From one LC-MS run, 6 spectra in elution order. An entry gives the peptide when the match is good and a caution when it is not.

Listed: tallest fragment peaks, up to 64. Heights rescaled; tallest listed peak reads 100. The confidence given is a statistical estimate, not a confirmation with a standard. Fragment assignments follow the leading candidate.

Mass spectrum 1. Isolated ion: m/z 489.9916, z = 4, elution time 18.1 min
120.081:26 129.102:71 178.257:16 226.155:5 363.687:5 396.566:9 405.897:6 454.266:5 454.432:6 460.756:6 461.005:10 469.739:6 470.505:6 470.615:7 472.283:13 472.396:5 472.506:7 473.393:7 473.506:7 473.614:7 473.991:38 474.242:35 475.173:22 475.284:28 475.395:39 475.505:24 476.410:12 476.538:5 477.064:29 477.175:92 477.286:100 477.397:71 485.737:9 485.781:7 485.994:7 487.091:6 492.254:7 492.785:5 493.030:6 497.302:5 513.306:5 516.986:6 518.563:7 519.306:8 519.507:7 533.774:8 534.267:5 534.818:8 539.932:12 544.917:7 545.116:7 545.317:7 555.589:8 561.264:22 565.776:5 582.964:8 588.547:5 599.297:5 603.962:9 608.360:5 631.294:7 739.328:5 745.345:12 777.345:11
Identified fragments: y5^2+ at 363.69, y7^2+ +KE at 492.25, y8^2+ +M[Oxidation] at 565.78, y9^2+ +M at 631.29, y11^2+ +YE at 777.35, y11^3+ at 518.56, y12^3+ +K at 561.26, b13^3+ at 603.96, y8-CH4SO^2+ at 533.77, y9-CH4SO^2+ at 599.30, y11-CH4SO^2+ at 745.35, prec-CH4SO^4+ at 473.99, prec-NH3^4+ at 485.74, F immonium at 120.08, prec-CH4SO^4+ M+1 at 474.24
Best candidate: FKKYEMM[Oxidation]KEHERRE 70% / FKKYEM[Oxidation]MKEHERRE 20%

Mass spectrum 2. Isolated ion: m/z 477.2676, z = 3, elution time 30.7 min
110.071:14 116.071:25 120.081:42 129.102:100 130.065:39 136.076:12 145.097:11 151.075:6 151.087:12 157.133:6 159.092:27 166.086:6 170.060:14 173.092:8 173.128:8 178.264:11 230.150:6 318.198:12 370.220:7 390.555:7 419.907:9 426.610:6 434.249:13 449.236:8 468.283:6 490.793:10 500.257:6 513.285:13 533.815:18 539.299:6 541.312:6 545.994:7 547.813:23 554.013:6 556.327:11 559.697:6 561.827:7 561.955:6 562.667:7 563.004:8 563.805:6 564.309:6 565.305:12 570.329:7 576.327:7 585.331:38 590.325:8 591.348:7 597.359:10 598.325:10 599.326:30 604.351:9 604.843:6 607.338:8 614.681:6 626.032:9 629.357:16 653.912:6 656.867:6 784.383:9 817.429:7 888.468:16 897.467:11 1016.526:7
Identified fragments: y7 at 817.43, y8 +A at 888.47, y9 +Q at 1016.53, y10^2+ +I at 565.31, y11^2+ +K at 629.36, y11^3+ at 419.91, b2 +AT at 173.09, b11^2+ at 599.33, y9-NH3^2+ at 500.26, b11-H2O^2+ at 590.33, a2 at 145.10, H immonium at 110.07, F immonium at 120.08
Best candidate: ATKIQASFRGHIT 99%
Modifications: none | Formula: C63H104N20O18 | Bond coverage: 6 of 12

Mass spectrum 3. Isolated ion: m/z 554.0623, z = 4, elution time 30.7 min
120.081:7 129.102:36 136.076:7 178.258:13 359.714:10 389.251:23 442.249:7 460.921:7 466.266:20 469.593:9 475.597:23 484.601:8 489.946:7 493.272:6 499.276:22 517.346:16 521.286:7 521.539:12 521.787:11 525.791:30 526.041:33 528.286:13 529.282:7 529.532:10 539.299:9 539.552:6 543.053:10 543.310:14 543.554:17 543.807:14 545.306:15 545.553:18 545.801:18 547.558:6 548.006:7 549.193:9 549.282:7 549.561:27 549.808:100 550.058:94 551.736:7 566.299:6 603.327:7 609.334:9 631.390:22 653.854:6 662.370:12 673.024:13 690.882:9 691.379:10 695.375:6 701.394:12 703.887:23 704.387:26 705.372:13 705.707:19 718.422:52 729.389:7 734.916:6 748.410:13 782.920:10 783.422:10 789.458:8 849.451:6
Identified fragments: y3 +TRL at 389.25, y4 +K at 517.35, y5 +N at 631.39, y6 +S at 718.42, y6^2+ at 359.71, y7 +A at 789.46, y17^4+ at 525.79, b10^2+ at 662.37, b11^3+ +T at 475.60, b12^2+ +A at 748.41, b12^3+ at 499.28, b13^3+ +S at 528.29, b14^3+ +N at 566.30, y6-NH3 at 701.39, b10-NH3^2+ at 653.85, b11-H2O^2+ at 703.89, b13-H2O^2+ at 782.92, prec-H2O^4+ at 549.56, prec-NH3^4+ at 549.81, Y immonium at 136.08, y17^4+ M+1 at 526.04, prec-NH3^4+ M+1 at 550.06, b11-H2O^2+ M+1 at 704.39, b13-H2O^2+ M+1 at 783.42
Best candidate: LTYRRRLSYNTASNKTRL 90%
Modifications: none | Formula: C95H161N33O28 | Bond coverage: 7 of 17

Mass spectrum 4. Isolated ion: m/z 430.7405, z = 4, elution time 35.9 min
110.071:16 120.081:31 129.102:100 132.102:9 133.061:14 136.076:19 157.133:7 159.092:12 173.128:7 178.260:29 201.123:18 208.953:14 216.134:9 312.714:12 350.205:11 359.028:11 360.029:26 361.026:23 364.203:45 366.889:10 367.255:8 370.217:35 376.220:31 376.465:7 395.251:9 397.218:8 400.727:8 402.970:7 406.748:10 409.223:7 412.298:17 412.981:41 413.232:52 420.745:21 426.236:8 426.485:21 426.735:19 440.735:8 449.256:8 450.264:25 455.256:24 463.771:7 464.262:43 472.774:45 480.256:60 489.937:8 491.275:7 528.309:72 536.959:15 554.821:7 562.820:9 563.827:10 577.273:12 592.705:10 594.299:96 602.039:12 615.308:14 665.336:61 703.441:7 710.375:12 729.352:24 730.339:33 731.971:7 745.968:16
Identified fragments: y4 at 480.26, y5 +N at 594.30, y6 +A at 665.34, y7^2+ +K at 397.22, y8^2+ +S at 440.74, b5^2+ at 364.20, b6^2+ +L at 420.75, b7^2+ +S at 464.26, b8^2+ +K at 528.31, b9^2+ +A at 563.83, b9^3+ at 376.22, y5-NH3 at 577.27, b3-NH3 at 395.25, b5-NH3 at 710.38, b7-H2O^2+ at 455.26, b9-H2O^2+ at 554.82, prec-H2O^4+ at 426.24, prec-NH3^4+ at 426.49, int LS-CO at 173.13, int LS at 201.12, int SK at 216.13, F immonium at 120.08, W immonium at 159.09, prec-NH3^4+ M+1 at 426.74
Best candidate: RRVWELSKANSRFA 90%
Modifications: none | Formula: C76H122N26O20 | Bond coverage: 6 of 13

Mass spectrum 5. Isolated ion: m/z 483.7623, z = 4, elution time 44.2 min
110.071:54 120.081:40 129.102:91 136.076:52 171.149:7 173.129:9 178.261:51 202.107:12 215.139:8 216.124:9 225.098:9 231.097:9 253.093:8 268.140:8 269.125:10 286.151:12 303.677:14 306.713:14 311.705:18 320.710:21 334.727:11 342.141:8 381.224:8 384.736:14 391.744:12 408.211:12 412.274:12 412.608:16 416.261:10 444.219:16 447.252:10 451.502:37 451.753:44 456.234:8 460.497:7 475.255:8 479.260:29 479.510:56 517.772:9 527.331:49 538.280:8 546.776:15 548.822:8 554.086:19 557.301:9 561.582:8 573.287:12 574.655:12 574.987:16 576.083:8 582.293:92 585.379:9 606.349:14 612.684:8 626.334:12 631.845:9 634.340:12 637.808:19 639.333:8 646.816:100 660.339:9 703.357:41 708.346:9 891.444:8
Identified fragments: y8^2+ at 546.78, y9^2+ +A at 582.29, y10^2+ +E at 646.82, y11^2+ +L at 703.36, y14^4+ +RIK at 451.50, b2 +ER at 286.15, b4 +IK at 527.33, b5^2+ +L at 320.71, y9-H2O^2+ at 573.29, y10-H2O^2+ at 637.81, b2-H2O at 268.14, b2-NH3 at 269.13, b3-H2O at 381.22, b5-H2O^2+ at 311.71, prec-H2O^4+ at 479.26, prec-NH3^4+ at 479.51, F immonium at 120.08, y14^4+ M+1 at 451.75
Best candidate: ERIKLEAERFENLRE 90%
Modifications: none | Formula: C83H138N26O27 | Bond coverage: 6 of 14

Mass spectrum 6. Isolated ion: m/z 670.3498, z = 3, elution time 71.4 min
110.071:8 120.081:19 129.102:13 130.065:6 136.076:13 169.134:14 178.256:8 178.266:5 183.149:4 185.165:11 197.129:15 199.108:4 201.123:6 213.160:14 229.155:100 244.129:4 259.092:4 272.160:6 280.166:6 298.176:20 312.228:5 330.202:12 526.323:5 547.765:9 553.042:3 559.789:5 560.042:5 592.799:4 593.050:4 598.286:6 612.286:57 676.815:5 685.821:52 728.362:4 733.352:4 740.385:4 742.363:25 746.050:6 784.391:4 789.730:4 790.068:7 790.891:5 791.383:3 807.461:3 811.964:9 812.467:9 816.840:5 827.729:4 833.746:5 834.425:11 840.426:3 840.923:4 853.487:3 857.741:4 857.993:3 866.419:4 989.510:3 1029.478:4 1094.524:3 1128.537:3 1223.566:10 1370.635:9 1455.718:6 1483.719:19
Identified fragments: y2 +PI at 229.16, y3 +T at 330.20, y5 +PV at 526.32, b10 at 1094.52, b10^2+ at 547.77, b11 +E at 1223.57, b11^2+ at 612.29, b12 +F at 1370.64, b12^2+ at 685.82, b13 +L at 1483.72, b13^2+ at 742.36, b14^2+ +P at 790.89, b15^2+ +V at 840.43, b12-H2O^2+ at 676.82, b13-H2O^2+ at 733.35, a13 at 1455.72, int PV-CO at 169.13, int PV at 197.13, int TP at 199.11, int VT at 201.12, int EE at 259.09, int PVT-H2O at 280.17, int PVT at 298.18, H immonium at 110.07, F immonium at 120.08, b15^2+ M+1 at 840.92
Best candidate: HGERAELATEEFLPVTPI 90%
Modifications: none | Formula: C90H141N23O29 | Bond coverage: 7 of 17

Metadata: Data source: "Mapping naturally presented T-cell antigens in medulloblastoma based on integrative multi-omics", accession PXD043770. The sample material stems from Homo sapiens. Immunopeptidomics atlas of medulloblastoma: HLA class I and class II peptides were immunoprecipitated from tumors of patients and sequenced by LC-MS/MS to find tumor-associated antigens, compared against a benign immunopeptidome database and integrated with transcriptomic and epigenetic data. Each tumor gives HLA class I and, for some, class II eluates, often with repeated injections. Experimental condition: material: brain tumor tissue; clinical group: medulloblastoma; extract: HLA class II immunoprecipitation (Tü39 and L243). No protease was used to prepare these peptides. Recorded with HCD fragmentation (instrument: Orbitrap Fusion Lumos).